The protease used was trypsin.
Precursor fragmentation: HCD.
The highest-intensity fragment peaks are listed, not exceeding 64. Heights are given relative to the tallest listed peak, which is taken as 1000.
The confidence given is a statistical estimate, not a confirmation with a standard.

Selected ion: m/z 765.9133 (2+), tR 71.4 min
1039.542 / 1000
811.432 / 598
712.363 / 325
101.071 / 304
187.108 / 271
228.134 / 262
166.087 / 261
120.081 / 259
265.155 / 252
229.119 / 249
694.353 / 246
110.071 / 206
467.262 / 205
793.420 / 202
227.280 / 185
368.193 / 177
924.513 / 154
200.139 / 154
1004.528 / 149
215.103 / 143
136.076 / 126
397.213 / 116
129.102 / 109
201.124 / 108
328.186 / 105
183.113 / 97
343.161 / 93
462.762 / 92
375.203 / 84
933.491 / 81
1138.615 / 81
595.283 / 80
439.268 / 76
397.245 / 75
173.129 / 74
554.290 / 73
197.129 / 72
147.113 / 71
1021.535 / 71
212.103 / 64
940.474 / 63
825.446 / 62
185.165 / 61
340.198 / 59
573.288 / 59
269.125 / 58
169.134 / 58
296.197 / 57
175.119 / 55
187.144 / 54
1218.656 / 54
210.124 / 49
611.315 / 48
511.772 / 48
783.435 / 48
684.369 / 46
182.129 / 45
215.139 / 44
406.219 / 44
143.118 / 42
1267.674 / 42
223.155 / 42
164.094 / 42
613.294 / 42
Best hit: VPNGVSGTVIDVQVF
Probability: 95%
Modifications: none
Matched intensity: 74%
Bond coverage: 12 of 14
Cleavage: one end was not made by the enzyme
Order not shown by the fragments: V1-P2, N3-G4
Labelled peaks: 101.071: imm(Q), 120.081: imm(F), 166.087: y1, 169.134: a2, 173.129: internal TV-CO, 183.113: internal TV-H2O, 187.108: internal VS, 197.129: b2, 200.139: internal VQ-CO, 201.124: internal TV, 212.103: internal PN, 215.103: internal DV, 228.134: internal VQ, 229.119: internal ID, 265.155: y2, 269.125: internal PNG, 328.186: internal VID, 340.198: a4, 343.161: internal DVQ, 368.193: b4, 375.203: y3-H2O, 439.268: a5, 467.262: b5, 554.290: b6, 611.315: b7, 684.369: a8, 694.353: b8-H2O, 712.363: b8, 783.435: a9, 793.420: b9-H2O, 811.432: b9, 924.513: b10, 1021.535: b11-H2O, 1039.542: b11, 1138.615: b12